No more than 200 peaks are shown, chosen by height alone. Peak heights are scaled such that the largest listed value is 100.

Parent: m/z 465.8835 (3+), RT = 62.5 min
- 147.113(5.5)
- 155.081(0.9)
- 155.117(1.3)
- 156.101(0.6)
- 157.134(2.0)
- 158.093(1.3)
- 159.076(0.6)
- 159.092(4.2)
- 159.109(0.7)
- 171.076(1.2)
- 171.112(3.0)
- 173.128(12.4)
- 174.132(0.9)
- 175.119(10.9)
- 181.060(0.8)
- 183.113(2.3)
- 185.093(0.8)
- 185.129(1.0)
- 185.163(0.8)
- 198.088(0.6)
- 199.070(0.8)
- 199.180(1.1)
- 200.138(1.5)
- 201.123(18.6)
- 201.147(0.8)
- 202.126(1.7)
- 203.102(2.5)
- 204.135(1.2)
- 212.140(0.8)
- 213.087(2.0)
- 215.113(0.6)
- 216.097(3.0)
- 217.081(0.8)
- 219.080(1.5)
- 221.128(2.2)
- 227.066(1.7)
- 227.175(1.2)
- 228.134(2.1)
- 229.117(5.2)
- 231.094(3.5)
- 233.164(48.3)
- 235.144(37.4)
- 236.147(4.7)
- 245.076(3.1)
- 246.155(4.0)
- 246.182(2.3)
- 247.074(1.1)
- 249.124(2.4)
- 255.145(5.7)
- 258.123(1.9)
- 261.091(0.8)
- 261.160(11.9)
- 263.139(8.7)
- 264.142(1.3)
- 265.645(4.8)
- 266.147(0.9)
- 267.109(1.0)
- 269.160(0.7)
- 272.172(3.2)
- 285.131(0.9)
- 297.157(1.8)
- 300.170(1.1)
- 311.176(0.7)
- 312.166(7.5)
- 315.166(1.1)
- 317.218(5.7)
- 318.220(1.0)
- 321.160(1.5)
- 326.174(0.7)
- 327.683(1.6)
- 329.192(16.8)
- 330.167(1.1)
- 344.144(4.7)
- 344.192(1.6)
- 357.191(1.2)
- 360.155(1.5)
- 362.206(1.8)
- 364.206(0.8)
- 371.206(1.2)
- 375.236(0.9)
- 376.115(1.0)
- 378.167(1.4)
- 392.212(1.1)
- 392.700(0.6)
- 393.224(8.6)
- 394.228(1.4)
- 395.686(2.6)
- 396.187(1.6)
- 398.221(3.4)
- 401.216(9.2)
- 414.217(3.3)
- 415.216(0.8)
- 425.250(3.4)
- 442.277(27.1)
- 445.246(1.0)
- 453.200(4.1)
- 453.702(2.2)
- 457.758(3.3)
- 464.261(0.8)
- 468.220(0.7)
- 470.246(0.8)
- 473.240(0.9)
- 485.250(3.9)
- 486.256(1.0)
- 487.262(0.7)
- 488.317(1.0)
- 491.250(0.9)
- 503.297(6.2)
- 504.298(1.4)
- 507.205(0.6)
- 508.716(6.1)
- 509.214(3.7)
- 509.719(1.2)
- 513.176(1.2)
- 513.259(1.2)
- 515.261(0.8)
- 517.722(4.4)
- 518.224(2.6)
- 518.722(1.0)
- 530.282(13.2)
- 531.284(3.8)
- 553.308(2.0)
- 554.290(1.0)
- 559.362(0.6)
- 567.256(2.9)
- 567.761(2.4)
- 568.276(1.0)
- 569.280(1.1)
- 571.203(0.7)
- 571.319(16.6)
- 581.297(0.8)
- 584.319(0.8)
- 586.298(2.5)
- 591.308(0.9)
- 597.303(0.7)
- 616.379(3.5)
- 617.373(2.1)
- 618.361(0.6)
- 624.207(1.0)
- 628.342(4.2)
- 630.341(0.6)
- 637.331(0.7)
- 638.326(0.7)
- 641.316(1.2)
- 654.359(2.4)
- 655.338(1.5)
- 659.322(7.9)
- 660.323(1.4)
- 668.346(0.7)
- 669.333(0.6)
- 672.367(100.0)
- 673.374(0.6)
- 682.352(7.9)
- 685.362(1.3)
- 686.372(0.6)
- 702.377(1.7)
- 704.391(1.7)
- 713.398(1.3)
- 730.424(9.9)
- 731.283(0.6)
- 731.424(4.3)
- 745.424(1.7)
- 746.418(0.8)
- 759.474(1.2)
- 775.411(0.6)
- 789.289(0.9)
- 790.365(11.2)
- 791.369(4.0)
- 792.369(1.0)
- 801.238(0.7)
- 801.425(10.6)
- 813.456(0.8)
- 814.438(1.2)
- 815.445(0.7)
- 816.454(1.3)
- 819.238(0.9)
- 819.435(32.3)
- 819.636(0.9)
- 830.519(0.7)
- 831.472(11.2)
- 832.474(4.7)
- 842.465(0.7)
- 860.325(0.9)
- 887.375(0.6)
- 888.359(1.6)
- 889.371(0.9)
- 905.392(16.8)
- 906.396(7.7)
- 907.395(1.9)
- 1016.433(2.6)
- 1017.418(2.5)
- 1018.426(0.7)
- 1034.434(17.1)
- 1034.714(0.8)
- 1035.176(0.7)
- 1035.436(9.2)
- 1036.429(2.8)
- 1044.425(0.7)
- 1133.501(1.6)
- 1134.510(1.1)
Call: VYVEDMEHFAR
Match probability: 99%
Modified residues: none; Molecular formula: C62H90N16O19S; Calculated mass: 1394.6289 Da; Mass error: -0.2 ppm; Explained intensity: 30%; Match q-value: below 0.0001; Source protein: Transcriptional regulator, AsnC/Lrp-family (Rmet_3379, Q1LHX5); Protein positions: 118-128; Organism: Cupriavidus metallidurans; Observed mass: 1394.629 Da; Residues the ladder does not order: V1-Y2
Labelled peaks:
- 175.119: y1
- 246.155: y2
- 393.224: y3
- 530.282: y4
- 265.645: y4^2
- 659.322: y5
- 330.167: y5^2
- 790.365: y6
- 395.686: y6^2
- 905.392: y7
- 453.200: y7^2
- 1034.434: y8
- 517.722: y8^2
- 1133.501: y9
- 567.256: y9^2
- 263.139: b2
- 362.206: b3
- 491.250: b4
- 158.093: y1-NH3
- 513.259: y4-NH3
- 641.316: y5-H2O
- 321.160: y5-H2O^2
- 887.375: y7-H2O
- 888.359: y7-NH3
- 1016.433: y8-H2O
- 508.716: y8-H2O^2
- 344.192: b3-H2O
- 473.240: b4-H2O
- 235.144: a2
- 344.144: int VED
- 376.115: int EDM
- 507.205: int YVED
- 513.176: int DMEH
- 236.147: a2 M+1
- 264.142: b2 M+1
- 266.147: y4^2 M+1
- 394.228: y3 M+1
- 396.187: y6^2 M+1
- 453.702: y7^2 M+1
- 509.214: y8-H2O^2 M+1
- 509.719: y8-H2O^2 M+2
- 518.224: y8^2 M+1
- 518.722: y8^2 M+2
- 531.284: y4 M+1
- 567.761: y9^2 M+1
- 660.323: y5 M+1
- 791.369: y6 M+1
- 792.369: y6 M+2
- 889.371: y7-NH3 M+1
- 906.396: y7 M+1
- 907.395: y7 M+2
- 1035.436: y8 M+1
- 1134.510: y9 M+1
Further peaks fit a co-eluting peptide: VTNLWAVK, 2+, precursor 465.77. Ions: y1 147.113, b2 201.123, y2 246.182, b3 315.166, y3 317.218, y4 503.297, y5 616.379, b6 685.362, y6 730.424, y7 831.472

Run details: Species sampled: Cupriavidus metallidurans CH34. The sample: medium: Tris-buffered mineral salt medium with sodium gluconate. Digestion protease: trypsin. Mass spectrometer Orbitrap Exploris 480, fragmentation HCD.